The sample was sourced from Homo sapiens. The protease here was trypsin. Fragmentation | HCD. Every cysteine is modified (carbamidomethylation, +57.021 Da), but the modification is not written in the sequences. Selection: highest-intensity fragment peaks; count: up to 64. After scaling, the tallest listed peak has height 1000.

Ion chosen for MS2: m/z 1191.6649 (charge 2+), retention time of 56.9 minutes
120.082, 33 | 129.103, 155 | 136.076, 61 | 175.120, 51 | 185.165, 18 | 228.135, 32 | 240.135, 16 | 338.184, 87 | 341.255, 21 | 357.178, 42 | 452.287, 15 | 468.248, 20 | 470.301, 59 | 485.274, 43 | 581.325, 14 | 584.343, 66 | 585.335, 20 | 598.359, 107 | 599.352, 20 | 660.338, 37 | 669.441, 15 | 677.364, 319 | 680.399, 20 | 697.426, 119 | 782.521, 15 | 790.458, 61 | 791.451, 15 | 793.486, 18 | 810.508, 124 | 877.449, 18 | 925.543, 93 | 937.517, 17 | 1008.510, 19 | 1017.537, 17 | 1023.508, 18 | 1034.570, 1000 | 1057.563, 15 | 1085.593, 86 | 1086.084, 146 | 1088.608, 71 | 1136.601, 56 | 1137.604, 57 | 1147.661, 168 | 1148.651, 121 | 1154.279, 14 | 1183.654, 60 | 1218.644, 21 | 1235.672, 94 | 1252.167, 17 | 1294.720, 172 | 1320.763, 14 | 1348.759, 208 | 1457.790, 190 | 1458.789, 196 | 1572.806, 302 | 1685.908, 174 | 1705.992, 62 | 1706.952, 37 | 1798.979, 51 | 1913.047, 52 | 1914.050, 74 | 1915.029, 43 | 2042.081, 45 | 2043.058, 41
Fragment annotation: 1034.57 -> y(8)+, 677.36 -> y(5)+, 1572.81 -> y(12)+, 1348.76 -> b(11)+, 1458.79 -> y(11)+ iso1, 1457.79 -> y(11)+, 1685.91 -> y(13)+, 1294.72 -> y(10)+, 1147.66 -> y(9)+, 810.51 -> b(7)+, 697.43 -> b(6)+, 1235.67 -> b(10)+, 925.54 -> b(8)+, 338.18 -> y(2)+, 1085.59 -> y(17)++, 1914.05 -> y(15)+ iso1, 1088.61 -> b(9)+, 584.34 -> b(5)+, 136.08 -> Imm-Y, 790.46 -> y(6)+, 470.30 -> b(4)+, 1913.05 -> y(15)+, 1798.98 -> y(14)+, 175.12 -> y(1)+, 2042.08 -> y(16)+, 485.27 -> internal KENL, 357.18 -> internal ENL, 660.34 -> y(5)-NH3+, 120.08 -> Imm-F, 228.14 -> internal NL, 1218.64 -> b(10)-NH3+, 341.26 -> b(3)+, 680.40 -> b(6)-NH3+, 185.17 -> a(2)+, 793.49 -> b(7)-NH3+, 1017.54 -> y(8)-NH3+, 937.52 -> y(7)+, 452.29 -> b(4)-H2O+, 782.52 -> a(7)+, 1320.76 -> a(11)+
Putative peptide: LVKENLIDYFIPFLPLEYR 0.99
Modifications: none | Elemental formula: C117H176N24O29 | Calculated mass: 2381.3035 Da | Error: +4.9 ppm | Matched intensity: 79% | Bonds covered: 15 of 18 | From protein: Torsin-3A (TOR3A, Q9H497) | Position in protein: 323-341 | Protein's organism: Homo sapiens | Residues whose order the peaks leave open: L1-V2, P15-E17